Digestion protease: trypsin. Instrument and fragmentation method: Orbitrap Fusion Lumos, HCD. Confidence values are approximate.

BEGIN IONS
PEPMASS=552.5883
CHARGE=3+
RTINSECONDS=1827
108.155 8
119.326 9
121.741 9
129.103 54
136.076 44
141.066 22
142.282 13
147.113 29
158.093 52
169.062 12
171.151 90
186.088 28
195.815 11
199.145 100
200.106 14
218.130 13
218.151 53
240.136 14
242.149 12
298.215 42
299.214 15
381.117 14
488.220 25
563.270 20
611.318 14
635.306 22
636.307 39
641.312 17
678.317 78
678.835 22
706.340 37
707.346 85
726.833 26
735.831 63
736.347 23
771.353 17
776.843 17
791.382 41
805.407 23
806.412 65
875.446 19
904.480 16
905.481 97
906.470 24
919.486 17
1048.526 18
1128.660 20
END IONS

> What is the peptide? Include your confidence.
* NADGSYEKLDSEEAK	0.99

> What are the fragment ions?
147.113	y1
218.151	y2
563.270	y5
791.382	y7
919.486	y8
1048.526	y9
678.317	y12^2+
735.831	y13^2+
771.353	y14^2+
186.088	b2
129.103	y1-18
726.833	y13-18^2+
169.062	b2-17
158.093	a2
136.076	imm Y
Likely co-fragmented peptide: VVVVAGETGSGK, charge 2, m/z 551.81; its peaks: b2 199.145, b3 298.215, y7 635.306, y8 706.340, y9 805.407, y10 904.480